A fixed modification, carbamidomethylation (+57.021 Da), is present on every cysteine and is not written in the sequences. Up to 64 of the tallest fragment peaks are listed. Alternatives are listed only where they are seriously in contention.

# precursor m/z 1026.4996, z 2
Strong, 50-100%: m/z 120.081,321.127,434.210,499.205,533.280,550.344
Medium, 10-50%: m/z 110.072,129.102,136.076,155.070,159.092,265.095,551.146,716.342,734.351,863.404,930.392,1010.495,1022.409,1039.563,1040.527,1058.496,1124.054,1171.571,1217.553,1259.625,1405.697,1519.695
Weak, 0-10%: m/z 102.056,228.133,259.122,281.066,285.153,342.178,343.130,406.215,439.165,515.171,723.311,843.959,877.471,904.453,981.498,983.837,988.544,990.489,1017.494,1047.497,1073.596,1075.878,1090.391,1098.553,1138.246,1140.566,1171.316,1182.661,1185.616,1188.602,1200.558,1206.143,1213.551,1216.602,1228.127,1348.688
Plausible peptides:
1. [Acetyl]-MFLVNSFLKGGGGGGGGGGGLGGG - fairly confident
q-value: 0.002
From protein: Calpain small subunit 1 (CAPNS1, P04632)
Protein positions: 1-24
Organism: Homo sapiens
Peak identities:
m/z 120.081: immonium F
m/z 228.133: internal GGL
m/z 285.153: y(4)-H2O
m/z 321.127: b(2)
m/z 406.215: a(3)
m/z 434.210: b(3)
m/z 533.280: b(4)
m/z 716.342: b(6)-H2O
m/z 734.351: b(6)
m/z 863.404: b(7)-H2O
m/z 930.392: y(15)
m/z 1017.494: prec-H2O++
m/z 1058.496: y(16)
m/z 1171.571: y(17)
m/z 1405.697: y(19)

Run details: The sample was prepared from Homo sapiens. Sample details: material: jejunum biopsy tissue; extract: peptides, guanidine HCl homogenate, acetonitrile precipitation, HLB solid phase extraction, reduced and alkylated. Digestion protocol: none (no protease). The data come from Q Exactive.